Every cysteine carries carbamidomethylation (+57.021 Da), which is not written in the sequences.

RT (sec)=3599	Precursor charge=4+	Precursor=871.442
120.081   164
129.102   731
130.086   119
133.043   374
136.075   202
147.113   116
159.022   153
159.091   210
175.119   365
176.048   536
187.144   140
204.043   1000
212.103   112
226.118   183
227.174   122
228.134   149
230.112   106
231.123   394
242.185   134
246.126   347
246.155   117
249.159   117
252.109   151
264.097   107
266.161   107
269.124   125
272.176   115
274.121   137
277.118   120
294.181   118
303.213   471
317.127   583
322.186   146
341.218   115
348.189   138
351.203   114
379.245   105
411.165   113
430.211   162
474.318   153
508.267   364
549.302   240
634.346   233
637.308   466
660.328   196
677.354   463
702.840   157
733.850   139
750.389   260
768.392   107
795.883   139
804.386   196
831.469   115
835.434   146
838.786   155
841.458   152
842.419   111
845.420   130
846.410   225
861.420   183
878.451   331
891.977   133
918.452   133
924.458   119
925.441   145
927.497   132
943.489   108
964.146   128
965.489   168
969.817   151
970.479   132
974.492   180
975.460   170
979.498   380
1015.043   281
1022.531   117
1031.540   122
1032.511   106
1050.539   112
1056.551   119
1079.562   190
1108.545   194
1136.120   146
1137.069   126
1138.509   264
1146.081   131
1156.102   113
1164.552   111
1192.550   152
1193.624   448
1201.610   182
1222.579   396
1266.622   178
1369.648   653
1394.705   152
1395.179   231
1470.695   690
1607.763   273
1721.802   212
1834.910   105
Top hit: [Carbamyl]-CIIKHPNGTQETILLNHTFNETQIEWFR, near certain
Theoretical neutral mass: 3481.7201 Da | Cleavages seen: 20 of 27 | Species: Homo sapiens | Measured neutral mass: 3481.739 Da | Residues the ladder does not order: K4-H5, P6-Q10, E11-I13
Fragment ions: {"imm F": 120.081, "imm C(cam)": 133.043, "imm W": 159.091, "y1": 175.119, "a1": 176.048, "b1": 204.043, "int(PN)": 212.103, "int(II)": 227.174, "int(LN)": 228.134, "int(TQ)": 230.112, "int(IK)": 242.185, "y3-NH3++": 246.126, "int(NH)": 252.109, "int(KH)": 266.161, "int(PNG)": 269.124, "b2": 317.127, "y2": 322.186, "int(LLN)": 341.218, "b5++": 348.189, "int(IKH)": 379.245, "b3": 430.211, "y3": 508.267, "y4": 637.308, "b5-H2O": 677.354, "b12-H2O++": 702.840, "y5": 750.389, "b13++": 768.392, "y12-NH3++": 795.883, "y12++": 804.386, "y13++": 861.420, "y6": 878.451, "y15-H2O++": 965.489, "y15++": 974.492, "y7": 979.498, "y16-NH3++": 1022.531, "y8": 1108.545, "y18-H2O++": 1137.069, "y18++": 1146.081, "y19-NH3++": 1201.610, "y9": 1222.579, "y10": 1369.648, "y23++": 1394.705, "y11": 1470.695, "y12": 1607.763, "y13": 1721.802, "y14": 1834.910}

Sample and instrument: Taxon: Homo sapiens. Recorded for this sample: clinical group: histologically normal; time: fetal; material: heart; extract: basic reversed-phase peptide fractionation; method: basic reversed-phase fractionation, LTQ Orbitrap Elite; fraction: 23. The digest was prepared with trypsin. Fragmentation mode: HCD.